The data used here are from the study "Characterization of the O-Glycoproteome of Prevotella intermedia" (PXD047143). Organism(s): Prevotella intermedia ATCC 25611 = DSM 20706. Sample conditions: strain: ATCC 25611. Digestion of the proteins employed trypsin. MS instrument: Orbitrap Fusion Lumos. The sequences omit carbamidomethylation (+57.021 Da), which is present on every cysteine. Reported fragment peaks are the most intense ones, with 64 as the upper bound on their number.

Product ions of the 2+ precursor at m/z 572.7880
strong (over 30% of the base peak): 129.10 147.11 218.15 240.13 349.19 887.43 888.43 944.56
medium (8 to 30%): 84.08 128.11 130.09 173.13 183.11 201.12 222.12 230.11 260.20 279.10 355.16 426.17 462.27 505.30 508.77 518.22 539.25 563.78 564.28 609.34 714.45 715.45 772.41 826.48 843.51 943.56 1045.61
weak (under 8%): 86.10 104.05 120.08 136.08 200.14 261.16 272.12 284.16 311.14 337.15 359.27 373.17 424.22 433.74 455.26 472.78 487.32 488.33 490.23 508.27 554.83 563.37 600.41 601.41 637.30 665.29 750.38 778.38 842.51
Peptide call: EKDYFLMAK (prob. 0.99)
Modifications: none; Error: -1.7 ppm; Intensity explained: 62%; Precursor neutral mass: 1143.561 Da
Fragment matches:
ion	m/z
imm(K-NH3)	84.08
imm(L/I)	86.10
imm(M)	104.05
imm(F)	120.08
y1-H2O	129.10
y1-NH3	130.09
imm(Y)	136.08
y1	147.11
y2-H2O	200.14
y2-NH3	201.12
y2	218.15
b2-H2O	240.13
internal FL	261.16
internal DY	279.10
internal YF	311.14
y3	349.19
b3-H2O	355.16
b3	373.17
internal YFL	424.22
internal DYF	426.17
y4	462.27
y8++	508.27
b4-H2O	518.22
internal DYFL	539.25
precursor-H2O++	563.78
y5	609.34
b5-H2O	665.29
y6	772.41
b6-H2O	778.38
y7	887.43
y7 M+1	888.43
Likely co-fragmented peptide: VTTQNLQVLK (2+), giving y2 260.20, y3 359.27, y4 487.32, y5 600.41, y6 714.45, y7 842.51, y8 943.56